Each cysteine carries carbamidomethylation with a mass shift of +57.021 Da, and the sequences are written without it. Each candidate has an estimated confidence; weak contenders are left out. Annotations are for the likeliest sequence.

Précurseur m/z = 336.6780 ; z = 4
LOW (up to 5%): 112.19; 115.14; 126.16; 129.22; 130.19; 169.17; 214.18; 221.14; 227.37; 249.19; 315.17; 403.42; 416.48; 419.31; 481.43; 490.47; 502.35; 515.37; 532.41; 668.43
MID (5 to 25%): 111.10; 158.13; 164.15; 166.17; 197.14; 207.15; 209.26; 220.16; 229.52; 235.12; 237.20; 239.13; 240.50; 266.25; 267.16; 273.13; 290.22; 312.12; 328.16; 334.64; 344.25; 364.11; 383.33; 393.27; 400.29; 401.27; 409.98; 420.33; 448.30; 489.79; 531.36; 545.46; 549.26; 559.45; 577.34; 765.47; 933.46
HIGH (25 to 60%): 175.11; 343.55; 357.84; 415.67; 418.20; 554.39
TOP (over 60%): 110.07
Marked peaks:
* 110.07 = H immonium
* 554.39 = y9++
* 175.11 = y1
* 418.20 = y3
* 415.67 = y10+++
* 489.79 = y8++
* 531.36 = y4
* 401.27 = y3-NH3
* 383.33 = y6++
* 290.22 = y2
* 545.46 = y9-H2O++
* 765.47 = y6
* 237.20 = b2
* 158.13 = y1-NH3
* 400.29 = y3-H2O
* 209.26 = a2
* 273.13 = y2-NH3
* 334.64 = y5++
* 419.31 = y3 isotope
* 668.43 = y5
* 532.41 = y4 isotope
Ranking:
1. VHEGRPHIQDR | 99%
Modified residues: none
Monoisotopic mass: 1342.6854 Da
Precursor mass error: -1.9 ppm
Matched intensity: 55%
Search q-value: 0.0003
Order not shown by the fragments: G4-R5

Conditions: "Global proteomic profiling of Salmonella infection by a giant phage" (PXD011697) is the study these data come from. Protease: trypsin. MS instrument: Orbitrap Fusion Lumos. Low-resolution MS/MS; allow 0.5 m/z on fragment masses.